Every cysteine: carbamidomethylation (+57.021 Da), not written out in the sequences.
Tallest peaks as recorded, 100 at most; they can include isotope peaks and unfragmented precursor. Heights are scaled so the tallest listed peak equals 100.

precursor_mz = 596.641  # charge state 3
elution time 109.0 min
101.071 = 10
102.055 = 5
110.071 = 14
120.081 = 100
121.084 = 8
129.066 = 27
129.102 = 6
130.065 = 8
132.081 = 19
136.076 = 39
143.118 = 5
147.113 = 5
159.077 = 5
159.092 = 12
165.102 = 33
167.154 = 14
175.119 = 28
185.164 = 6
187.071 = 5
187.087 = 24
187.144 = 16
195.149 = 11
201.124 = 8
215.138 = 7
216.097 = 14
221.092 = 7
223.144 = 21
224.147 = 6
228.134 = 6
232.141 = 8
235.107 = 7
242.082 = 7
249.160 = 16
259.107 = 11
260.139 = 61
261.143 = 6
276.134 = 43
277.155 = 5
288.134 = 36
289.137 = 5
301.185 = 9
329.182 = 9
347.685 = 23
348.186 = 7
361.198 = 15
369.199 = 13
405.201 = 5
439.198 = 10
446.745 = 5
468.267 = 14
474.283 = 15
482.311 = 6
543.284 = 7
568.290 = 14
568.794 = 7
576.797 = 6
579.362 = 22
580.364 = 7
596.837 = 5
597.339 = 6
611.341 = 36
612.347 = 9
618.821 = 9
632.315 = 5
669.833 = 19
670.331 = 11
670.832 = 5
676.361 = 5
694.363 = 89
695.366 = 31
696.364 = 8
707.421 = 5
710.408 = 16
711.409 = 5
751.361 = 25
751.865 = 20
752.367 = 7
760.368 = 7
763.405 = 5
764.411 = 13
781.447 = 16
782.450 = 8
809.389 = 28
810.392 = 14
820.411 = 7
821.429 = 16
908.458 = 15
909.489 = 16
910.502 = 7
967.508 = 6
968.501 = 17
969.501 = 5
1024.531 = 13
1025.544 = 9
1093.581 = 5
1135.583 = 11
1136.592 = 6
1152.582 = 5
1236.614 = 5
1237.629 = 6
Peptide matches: {"FQYLTGGLVDPEVHGR": "99%"}
Mods: none
Theoretical neutral mass: 1786.9002 Da
Share of listed intensity explained: 42%
Protein's organism: Homo sapiens
Fragment matches:
y1 175.12
y2 232.14
y3 369.20
y4 468.27
y6 694.36
y6^2 347.69
y7 809.39
y7^2 405.20
y8 908.46
y11 1135.58
y11^2 568.29
y12^2 618.82
b2 276.13
b3 439.20
b2-NH3 259.11
internal TGG 216.10
internal GGL 228.13
internal LTGG 329.18
Imm-Q 101.07
Imm-E 102.06
Imm-H 110.07
Imm-F 120.08
Imm-Y 136.08
Imm-F M+1 121.08
y6^2 M+1 348.19
y11^2 M+1 568.79
y6 M+1 695.37
y6 M+2 696.36
y7 M+1 810.39
y11 M+1 1136.59
Probably co-isolated: TWYGEQDQAVHLWR/3 at m/z 596.95, with b2 288.13, y2 361.20, y3 474.28, y4 611.34, y5 710.41, y6 781.45, y8 1024.53

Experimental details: The biological material was derived from Homo sapiens. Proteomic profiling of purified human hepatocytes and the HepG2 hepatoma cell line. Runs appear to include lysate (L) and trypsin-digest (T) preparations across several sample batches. Sample conditions: method: Q Exactive, LC-MS/MS. Fragmentation was done with HCD.